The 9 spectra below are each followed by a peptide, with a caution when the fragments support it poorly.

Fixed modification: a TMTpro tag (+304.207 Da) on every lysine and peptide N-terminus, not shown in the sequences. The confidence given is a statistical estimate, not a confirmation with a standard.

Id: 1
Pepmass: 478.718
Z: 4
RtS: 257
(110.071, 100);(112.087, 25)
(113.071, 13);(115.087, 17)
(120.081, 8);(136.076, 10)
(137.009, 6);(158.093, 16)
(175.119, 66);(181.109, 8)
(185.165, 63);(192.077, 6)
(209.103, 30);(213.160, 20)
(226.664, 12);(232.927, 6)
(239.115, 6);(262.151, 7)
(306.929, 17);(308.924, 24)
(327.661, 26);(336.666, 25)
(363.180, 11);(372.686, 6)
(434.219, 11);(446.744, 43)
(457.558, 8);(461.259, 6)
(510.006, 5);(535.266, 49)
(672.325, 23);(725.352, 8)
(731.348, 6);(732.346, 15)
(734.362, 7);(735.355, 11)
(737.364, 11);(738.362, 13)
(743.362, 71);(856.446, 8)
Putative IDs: unassigned

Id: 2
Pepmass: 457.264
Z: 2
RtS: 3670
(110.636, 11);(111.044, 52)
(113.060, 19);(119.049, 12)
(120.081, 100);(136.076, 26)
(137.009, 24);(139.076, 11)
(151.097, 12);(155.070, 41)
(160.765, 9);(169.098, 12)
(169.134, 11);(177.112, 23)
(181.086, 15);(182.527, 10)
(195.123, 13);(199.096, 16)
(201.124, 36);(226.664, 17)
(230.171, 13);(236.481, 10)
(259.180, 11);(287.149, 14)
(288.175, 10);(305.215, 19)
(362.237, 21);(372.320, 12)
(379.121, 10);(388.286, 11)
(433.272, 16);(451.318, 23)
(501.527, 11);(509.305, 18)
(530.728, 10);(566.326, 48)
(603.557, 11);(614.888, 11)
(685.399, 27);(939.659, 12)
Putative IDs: unassigned

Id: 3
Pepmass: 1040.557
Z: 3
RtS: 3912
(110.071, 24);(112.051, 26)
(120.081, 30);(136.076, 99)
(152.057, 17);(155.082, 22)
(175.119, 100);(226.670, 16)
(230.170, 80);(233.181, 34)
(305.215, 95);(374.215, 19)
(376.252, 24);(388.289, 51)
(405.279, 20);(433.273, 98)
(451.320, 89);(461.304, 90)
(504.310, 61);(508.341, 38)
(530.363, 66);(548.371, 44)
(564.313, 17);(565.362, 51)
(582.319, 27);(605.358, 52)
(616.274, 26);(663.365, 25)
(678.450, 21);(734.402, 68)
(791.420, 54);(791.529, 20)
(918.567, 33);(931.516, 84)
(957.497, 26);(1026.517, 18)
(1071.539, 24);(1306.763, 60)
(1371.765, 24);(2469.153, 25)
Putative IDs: unidentified

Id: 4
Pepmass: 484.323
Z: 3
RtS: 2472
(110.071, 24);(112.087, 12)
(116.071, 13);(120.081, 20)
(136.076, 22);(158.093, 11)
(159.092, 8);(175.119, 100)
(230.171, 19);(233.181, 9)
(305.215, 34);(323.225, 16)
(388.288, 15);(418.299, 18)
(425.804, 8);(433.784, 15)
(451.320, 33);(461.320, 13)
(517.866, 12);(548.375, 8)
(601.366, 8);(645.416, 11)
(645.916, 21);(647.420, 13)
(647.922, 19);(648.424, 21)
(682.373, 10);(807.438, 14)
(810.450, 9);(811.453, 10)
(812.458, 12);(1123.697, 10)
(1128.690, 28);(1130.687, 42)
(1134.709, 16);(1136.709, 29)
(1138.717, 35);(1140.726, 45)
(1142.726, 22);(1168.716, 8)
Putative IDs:
1) IKALLER (80%)
2) another sequence or form (20%)
Ions assigned: 175.119 [y1] | 305.215 [whole tag] | 418.299 [b1] | 461.320 [b3(2+)] | 517.866 [b4(2+)] | 112.087 [immonium R-NH3] | 158.093 [y1-NH3] | 425.804 [b2(2+)] | 601.366 [y5]

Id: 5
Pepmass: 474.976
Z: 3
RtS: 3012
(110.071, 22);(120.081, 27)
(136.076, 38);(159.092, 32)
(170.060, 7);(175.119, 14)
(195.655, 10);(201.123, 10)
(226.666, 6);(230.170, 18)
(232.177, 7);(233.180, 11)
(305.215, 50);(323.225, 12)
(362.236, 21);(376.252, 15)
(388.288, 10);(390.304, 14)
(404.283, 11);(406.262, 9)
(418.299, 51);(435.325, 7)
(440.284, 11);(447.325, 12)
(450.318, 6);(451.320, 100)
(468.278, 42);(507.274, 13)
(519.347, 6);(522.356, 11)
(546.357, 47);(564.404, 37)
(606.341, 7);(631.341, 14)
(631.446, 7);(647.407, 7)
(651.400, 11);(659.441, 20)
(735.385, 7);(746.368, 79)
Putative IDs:
1) IQLLEAK (85%)
2) another sequence or form (15%)
Explained intensity: 37%
Bonds covered: 6 of 6
Protein match: Protein polybromo-1 (PBRM1, Q86U86)
Organism: Homo sapiens
Ions assigned: 451.320 [y1] | 418.299 [b1] | 305.215 [whole tag] | 546.357 [b2] | 659.441 [b3] | 390.304 [a1] | 651.400 [y3] | 522.356 [y2] | 631.446 [a3]

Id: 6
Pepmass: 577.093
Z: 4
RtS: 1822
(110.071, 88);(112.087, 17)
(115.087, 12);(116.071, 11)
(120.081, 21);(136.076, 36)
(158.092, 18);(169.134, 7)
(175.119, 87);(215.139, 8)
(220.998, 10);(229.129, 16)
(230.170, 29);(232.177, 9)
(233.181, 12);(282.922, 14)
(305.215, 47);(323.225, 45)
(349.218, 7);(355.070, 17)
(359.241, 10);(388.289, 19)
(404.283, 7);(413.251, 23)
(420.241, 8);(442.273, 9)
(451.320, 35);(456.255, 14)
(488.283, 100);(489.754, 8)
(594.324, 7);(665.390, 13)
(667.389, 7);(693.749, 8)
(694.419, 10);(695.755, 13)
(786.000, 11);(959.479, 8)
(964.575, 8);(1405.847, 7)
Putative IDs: none found

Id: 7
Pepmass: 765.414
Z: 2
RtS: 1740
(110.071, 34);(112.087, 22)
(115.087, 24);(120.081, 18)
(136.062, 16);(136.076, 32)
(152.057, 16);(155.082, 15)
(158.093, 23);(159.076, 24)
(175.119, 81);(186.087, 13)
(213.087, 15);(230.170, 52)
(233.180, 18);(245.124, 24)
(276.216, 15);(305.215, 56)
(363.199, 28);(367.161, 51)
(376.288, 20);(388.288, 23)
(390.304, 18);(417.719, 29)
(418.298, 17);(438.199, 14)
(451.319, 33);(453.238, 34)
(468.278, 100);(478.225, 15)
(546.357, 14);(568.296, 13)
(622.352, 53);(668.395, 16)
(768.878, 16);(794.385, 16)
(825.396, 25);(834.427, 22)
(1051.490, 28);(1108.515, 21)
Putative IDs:
1) SRERHNSPSR (60%)
2) another sequence or form (40%)
Ions assigned: 175.119 [y1] | 305.215 [whole tag] | 110.071 [immonium H] | 245.124 [y2-NH3] | 158.093 [y1-NH3] | 112.087 [immonium R-NH3]

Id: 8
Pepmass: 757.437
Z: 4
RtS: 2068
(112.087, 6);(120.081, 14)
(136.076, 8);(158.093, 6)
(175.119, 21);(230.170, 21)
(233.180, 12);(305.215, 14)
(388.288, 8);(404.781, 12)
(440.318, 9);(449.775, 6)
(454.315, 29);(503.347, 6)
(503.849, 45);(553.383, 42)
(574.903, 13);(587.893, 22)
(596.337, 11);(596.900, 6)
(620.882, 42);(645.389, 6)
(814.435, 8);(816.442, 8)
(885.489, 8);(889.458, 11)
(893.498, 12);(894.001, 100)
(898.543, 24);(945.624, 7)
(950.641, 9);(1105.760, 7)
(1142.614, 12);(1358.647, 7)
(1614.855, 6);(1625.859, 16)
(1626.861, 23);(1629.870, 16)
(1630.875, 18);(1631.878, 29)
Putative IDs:
1) KGLVLQLIQSYQRM[+15.9949]PGNAMVR (40%)
2) KGLVLQLIQSYQRMPGNAM[+15.9949]VR (20%)
3) another sequence or form (40%)
Same sequence; the site is what is uncertain.
Ions assigned (best match): 503.849 [b4(2+)] | 454.315 [b3(2+)] | 175.119 [y1] | 305.215 [whole tag] | 136.076 [immonium Y] | 158.093 [y1-NH3] | 112.087 [immonium R-NH3]

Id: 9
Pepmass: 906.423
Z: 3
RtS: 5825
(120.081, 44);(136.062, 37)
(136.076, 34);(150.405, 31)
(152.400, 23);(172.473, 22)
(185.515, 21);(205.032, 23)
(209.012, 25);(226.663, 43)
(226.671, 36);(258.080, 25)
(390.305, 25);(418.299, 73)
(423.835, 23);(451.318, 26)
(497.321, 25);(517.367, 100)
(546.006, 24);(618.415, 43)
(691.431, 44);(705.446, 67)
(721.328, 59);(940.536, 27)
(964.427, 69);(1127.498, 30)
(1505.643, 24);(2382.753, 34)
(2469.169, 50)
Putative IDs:
1) LVREDENDASDDEDDDEK (35%)
2) another sequence or form (65%)
Ions assigned: 517.367 [b2] | 418.299 [b1] | 451.318 [y1] | 390.305 [a1]

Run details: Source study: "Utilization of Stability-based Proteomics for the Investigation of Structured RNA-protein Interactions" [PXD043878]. The sample was taken from Homo sapiens. Experimental condition: strain: LNCaP; material: nuclear lysate. The digest was prepared with trypsin. Instrument = Orbitrap Exploris 480; fragmentation = HCD.